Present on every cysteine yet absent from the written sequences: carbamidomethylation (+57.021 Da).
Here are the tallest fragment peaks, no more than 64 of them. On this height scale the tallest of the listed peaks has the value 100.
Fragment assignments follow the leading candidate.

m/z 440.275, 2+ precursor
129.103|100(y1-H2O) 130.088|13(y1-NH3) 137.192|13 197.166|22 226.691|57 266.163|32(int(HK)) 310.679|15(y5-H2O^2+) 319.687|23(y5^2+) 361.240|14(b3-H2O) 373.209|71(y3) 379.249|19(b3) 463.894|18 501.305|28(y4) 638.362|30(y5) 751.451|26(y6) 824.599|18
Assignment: KIHKPEK 99%
PTMs: none | Molecular formula: C40H70N12O10 | Calculated mass: 878.5338 Da | Matched intensity: 74% | Bond coverage: 4 of 6 | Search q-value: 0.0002 | From protein: Protein RRP5 homolog (PDCD11, Q14690) | Location: 15-21 | Measured neutral mass: 878.535 Da | Stretches of unproven order: P5-K7

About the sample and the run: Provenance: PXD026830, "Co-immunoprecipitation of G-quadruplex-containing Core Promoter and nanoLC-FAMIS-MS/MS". Sampled organism(s): Homo sapiens. Experimental condition: strain: HEK293T; material: nuclear extract; extract: pull-down with biotinylated G4-containing core promoter DNA; treatment: vehicle (DMSO). The protease used was trypsin. The instrument in this experiment was Orbitrap Exploris 480; ions were fragmented by HCD.